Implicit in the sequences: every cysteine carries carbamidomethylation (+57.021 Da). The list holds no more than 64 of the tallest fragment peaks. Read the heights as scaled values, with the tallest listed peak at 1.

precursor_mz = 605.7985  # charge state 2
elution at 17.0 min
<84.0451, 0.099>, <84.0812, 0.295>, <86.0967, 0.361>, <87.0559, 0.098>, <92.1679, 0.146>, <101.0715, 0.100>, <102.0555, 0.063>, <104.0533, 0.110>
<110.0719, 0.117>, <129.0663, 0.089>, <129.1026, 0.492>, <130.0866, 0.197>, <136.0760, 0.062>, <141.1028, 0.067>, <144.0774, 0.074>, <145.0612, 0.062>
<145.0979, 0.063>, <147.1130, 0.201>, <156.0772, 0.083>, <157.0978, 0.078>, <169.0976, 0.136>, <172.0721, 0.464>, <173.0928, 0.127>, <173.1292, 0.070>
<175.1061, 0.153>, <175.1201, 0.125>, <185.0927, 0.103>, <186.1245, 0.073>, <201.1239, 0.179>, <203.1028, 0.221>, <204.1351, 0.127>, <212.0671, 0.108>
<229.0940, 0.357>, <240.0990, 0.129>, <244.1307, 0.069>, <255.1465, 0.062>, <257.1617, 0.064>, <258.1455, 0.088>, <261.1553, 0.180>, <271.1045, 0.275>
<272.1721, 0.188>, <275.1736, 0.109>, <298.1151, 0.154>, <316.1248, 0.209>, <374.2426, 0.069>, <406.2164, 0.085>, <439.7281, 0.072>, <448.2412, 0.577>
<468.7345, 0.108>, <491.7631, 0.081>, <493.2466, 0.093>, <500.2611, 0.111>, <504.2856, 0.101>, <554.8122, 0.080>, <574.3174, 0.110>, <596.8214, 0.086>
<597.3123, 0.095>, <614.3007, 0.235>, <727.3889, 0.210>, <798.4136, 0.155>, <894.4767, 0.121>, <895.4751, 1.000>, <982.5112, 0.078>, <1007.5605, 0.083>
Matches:
1. NGGSPALNNNPR (confidence 99%)
PTMs: none | Molecular formula: C48H79N19O18 | Calculated mass: 1209.5850 Da | Precursor mass error: -2.1 ppm | Bonds covered: 9 of 11 | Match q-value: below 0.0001 | Species: Mus musculus | Stretches of unproven order: N1-G2
Explained peaks:
- immonium L/I, 86.0967
- a1, 87.0559
- PA-CO internal, 141.1028
- a2, 144.0774
- GS internal, 145.0612
- SP-CO internal, 157.0978
- PA internal, 169.0976
- b2, 172.0721
- y1, 175.1201
- SP internal, 185.0927
- b3-NH3, 212.0671
- b3, 229.0940
- y2-NH3, 255.1465
- y2, 272.1721
- b4-H2O, 298.1151
- b4, 316.1248
- y8-NH3^2, 439.7281
- y8^2, 448.2412
- y9^2, 491.7631
- y4, 500.2611
- y5, 614.3007
- y6, 727.3889
- y7, 798.4136
- y8, 895.4751
- y9, 982.5112

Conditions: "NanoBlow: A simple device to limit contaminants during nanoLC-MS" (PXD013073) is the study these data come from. Species: Mus musculus. Conditions of this sample: material: brain tryptic digest; dose: 100 ng peptide injected. Enzyme used for proteolysis: trypsin. Spectra from Q Exactive, fragmentation method HCD.